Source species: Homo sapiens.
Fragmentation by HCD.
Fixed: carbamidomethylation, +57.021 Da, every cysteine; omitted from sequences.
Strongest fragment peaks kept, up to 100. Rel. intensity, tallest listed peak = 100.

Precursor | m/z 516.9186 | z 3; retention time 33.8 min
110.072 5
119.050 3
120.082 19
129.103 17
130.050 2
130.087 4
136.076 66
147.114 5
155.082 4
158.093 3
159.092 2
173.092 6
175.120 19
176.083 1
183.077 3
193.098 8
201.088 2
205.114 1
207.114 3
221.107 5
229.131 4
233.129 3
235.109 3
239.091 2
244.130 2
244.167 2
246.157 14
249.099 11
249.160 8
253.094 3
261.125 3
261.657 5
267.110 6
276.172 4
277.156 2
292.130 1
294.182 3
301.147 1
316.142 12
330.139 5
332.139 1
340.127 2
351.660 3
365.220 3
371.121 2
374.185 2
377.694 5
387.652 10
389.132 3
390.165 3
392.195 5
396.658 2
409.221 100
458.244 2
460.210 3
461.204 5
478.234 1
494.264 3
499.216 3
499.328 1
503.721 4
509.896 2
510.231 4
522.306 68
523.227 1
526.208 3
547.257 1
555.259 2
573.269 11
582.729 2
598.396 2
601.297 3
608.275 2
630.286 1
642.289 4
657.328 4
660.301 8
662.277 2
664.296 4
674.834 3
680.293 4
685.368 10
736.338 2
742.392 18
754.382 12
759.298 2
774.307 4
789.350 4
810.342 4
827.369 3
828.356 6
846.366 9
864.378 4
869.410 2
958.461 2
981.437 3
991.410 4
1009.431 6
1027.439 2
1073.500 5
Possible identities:
1. EAFKDSEGYIYAR - 99%
Molecular formula: C70H101N17O23; Calculated mass: 1547.7256 Da; Error: +5.4 ppm; Explained intensity: 64%; Backbone bonds with an ion: 10 of 12; Protein match: Aminoacylase-1 (ACY1, Q03154); Species: Homo sapiens; Measured neutral mass: 1547.734 Da; Residues whose order the peaks leave open: E1-A2, S6-E7
Marked peaks: 120.08 [immonium F]; 136.08 [immonium Y]; 158.09 [y1-NH3]; 173.09 [a2]; 175.12 [y1]; 183.08 [b2-H2O]; 201.09 [b2]; 205.11 [y3++]; 207.11 [internal-YA-CO]; 229.13 [y2-NH3]; 235.11 [internal-YA]; 244.13 [internal-KD]; 246.16 [y2]; 249.16 [internal-YI-CO]; 261.66 [y4++]; 276.17 [internal-FK]; 277.16 [internal-YI]; 389.13 [internal-DSEG]; 392.20 [y3-NH3]; 409.22 [y3]; 458.24 [b4-H2O]; 478.23 [internal-FKDS]; 522.31 [y4]; 573.27 [b5-H2O]; 601.30 [y10++]; 660.30 [b6-H2O]; 674.83 [y11++]; 685.37 [y5]; 742.39 [y6]; 789.35 [b7-H2O]; 846.37 [b8-H2O]; 864.38 [b8]; 958.46 [y8]; 1009.43 [b9-H2O]; 1027.44 [b9]; 1073.50 [y9]